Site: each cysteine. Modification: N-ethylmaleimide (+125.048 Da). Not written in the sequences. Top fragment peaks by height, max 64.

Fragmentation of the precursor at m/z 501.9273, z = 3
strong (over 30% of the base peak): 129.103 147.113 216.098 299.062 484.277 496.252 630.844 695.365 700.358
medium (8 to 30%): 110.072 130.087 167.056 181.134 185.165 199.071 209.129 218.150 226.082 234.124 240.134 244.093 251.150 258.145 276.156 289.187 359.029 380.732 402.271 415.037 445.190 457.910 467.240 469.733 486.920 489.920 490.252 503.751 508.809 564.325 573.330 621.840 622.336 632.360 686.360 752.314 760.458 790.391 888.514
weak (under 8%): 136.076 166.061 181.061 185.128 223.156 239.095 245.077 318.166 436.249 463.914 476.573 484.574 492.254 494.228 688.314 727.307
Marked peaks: 147.113 y1 +K, 218.150 y2 +A, 289.187 y3 +A, 402.271 y4 +I, 632.360 y6 +ET, 760.458 y7 +K, 380.732 y7++, 888.514 y8 +Q, 508.809 y9++ +K, 573.330 y10++ +E, 630.844 y11++ +D, 695.365 y12++ +E, 463.914 y12+++, 244.093 b2 +NE, 129.103 y1-H2O, 130.087 y1-NH3, 436.249 y8-NH3++, 564.325 y10-H2O++, 621.840 y11-H2O++, 622.336 y11-NH3++, 686.360 y12-H2O++, 226.082 b2-H2O, 216.098 a2, 496.252 prec-NH3+++, 185.128 internal-IA, 240.134 internal-EK-H2O, 245.077 internal-ED, 258.145 internal-EK
Call: NEDEKQKETIAAK 0.99
Modified residues: none
Mass error: +1.6 ppm
Bonds covered: 11 of 12
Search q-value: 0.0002
Protein's organism: Drosophila melanogaster
Observed mass: 1502.760 Da

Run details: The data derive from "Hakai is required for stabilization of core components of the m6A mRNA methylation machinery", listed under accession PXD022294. The sample was taken from Drosophila melanogaster. The study asks how the E3 ubiquitin ligase Hakai contributes to the m6A mRNA methyltransferase complex in Drosophila S2R+ cells. Proteome analyses compared Hakai-depleted cells with lacZ dsRNA control cells using SILAC forward and reverse label swaps, and label-free proteomes were acquired for control knockdowns. Experimental condition: strain: S2R+; material: cells; silac mix: Hakai knockdown (heavy) vs lacZ control knockdown (light), forward. The enzyme used for digestion was trypsin. Data were collected with HCD fragmentation on Q Exactive Plus.